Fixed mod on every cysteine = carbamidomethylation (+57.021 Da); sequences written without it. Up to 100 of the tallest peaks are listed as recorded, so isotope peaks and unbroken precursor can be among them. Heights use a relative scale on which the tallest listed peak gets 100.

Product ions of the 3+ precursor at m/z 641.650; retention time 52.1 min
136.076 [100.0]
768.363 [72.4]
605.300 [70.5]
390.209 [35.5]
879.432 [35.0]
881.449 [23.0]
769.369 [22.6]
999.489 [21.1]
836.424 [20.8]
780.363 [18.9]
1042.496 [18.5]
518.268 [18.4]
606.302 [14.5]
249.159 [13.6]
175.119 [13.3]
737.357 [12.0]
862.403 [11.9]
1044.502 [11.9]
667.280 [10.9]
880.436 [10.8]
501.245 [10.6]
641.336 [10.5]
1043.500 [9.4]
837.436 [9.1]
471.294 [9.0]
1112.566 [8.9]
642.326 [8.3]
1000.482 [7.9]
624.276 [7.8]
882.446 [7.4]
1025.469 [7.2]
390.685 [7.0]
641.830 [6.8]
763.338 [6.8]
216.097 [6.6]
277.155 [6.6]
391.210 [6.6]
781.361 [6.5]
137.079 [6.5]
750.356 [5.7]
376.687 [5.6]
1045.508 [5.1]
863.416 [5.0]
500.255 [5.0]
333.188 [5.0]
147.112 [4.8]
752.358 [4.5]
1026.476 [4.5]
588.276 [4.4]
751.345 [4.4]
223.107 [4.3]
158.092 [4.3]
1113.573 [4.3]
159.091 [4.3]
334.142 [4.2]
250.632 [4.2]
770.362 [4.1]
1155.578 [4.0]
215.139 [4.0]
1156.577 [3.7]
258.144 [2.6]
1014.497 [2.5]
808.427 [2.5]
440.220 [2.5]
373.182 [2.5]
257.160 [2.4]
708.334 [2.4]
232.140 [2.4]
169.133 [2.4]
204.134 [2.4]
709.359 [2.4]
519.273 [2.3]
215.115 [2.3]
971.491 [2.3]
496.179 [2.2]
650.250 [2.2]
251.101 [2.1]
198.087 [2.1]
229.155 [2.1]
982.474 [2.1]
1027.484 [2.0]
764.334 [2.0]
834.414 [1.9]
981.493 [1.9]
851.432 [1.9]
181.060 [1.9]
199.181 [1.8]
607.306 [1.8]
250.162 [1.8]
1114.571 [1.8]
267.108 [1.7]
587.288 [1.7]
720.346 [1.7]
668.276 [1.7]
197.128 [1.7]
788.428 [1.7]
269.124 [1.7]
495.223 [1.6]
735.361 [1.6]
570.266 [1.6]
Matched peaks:
mz,ion
136.08,immonium Y
137.08,immonium Y isotope
158.09,y1-NH3
175.12,y1
198.09,internal SQ-H2O
215.12,y2-NH3
216.10,internal SQ
223.11,internal YS-CO
232.14,y2
249.16,internal YL-CO
250.16,internal YL-CO isotope
250.63,y5-H2O++
251.10,internal YS
267.11,internal HE
269.12,b2-NH3
277.16,internal YL
333.19,y3
334.14,b5++
373.18,a3
390.21,y4
390.69,b6++
391.21,y4 isotope
440.22,b7++
495.22,internal DHEL
496.18,internal NDHE
500.26,y5-H2O
501.25,y5-NH3
518.27,y5
519.27,y5 isotope
587.29,y6-H2O
588.28,y6-NH3
605.30,y6
606.30,y6 isotope
607.31,y6 2nd isotope
650.25,b5-NH3
667.28,b5
750.36,y7-H2O
763.34,b6-NH3
768.36,y7
769.37,y7 isotope
780.36,b6
781.36,b6 isotope
851.43,a7
862.40,b7-NH3
879.43,b7
880.44,b7 isotope
881.45,y8
882.45,y8 isotope
1014.50,a8
1025.47,b8-NH3
1026.48,b8-NH3 isotope
1027.48,b8-NH3 2nd isotope
1042.50,b8
1043.50,b8 isotope
1044.50,y9
1045.51,y9 isotope
1155.58,b9
1156.58,b9 isotope
Top hit: K(carb)NDHELVYLYSQGTGR - favoured or (carb)-KNDHELVYLYSQGTGR - outside chance
The fragments leave the site open.

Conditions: Source species: Dreissena polymorpha. Protein digestion was performed with trypsin. Acquired on Q Exactive HF.